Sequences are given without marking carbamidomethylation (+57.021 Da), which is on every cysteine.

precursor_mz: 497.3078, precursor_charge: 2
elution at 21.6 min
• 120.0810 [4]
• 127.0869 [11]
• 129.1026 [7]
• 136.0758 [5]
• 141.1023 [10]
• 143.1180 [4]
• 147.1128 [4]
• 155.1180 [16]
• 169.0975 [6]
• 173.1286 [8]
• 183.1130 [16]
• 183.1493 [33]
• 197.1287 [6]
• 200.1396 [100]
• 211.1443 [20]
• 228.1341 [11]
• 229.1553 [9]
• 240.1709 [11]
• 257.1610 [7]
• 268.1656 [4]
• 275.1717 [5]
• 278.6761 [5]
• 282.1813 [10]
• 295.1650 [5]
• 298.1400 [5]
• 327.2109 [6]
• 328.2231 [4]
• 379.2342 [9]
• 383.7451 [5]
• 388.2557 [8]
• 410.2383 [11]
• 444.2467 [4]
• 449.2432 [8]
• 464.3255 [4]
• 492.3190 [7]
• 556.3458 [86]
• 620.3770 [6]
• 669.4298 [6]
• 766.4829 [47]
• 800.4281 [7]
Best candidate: NIPLPALQK (prob. 99%)
Elemental formula: C46H80N12O12
Precursor error: -0.8 ppm
Backbone bonds with an ion: 6 of 8
Source protein: Leucine--tRNA ligase, cytoplasmic (CDC60, P26637)
Organism: Saccharomyces cerevisiae
Termini: one end was not made by the enzyme
Residues whose order the peaks leave open: N1-I2, P5-A6
Matched peaks:
| m/z | ion |
|---|---|
| 129.1026 | y_1-H2O |
| 141.1023 | int(PA-CO) |
| 147.1128 | y_1 |
| 169.0975 | int(PA) |
| 183.1493 | int(IP-CO) |
| 200.1396 | a_2 |
| 211.1443 | int(IP) |
| 228.1341 | b_2 |
| 257.1610 | y_2-H2O |
| 275.1717 | y_2 |
| 278.6761 | y_5++ |
| 282.1813 | int(LPA) |
| 379.2342 | int(PLPA) |
| 383.7451 | y_7++ |
| 388.2557 | y_3 |
| 410.2383 | int(PALQ) |
| 492.3190 | int(PLPAL) |
| 556.3458 | y_5 |
| 620.3770 | int(PLPALQ) |
| 669.4298 | y_6 |
| 766.4829 | y_7 |

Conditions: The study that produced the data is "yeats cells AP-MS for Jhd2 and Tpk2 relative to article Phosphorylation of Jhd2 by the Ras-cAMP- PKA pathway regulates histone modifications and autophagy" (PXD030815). Species of origin: Saccharomyces cerevisiae. Peptides were generated by digestion with trypsin. Peptides were fragmented with HCD and the spectra were recorded on Q Exactive HF.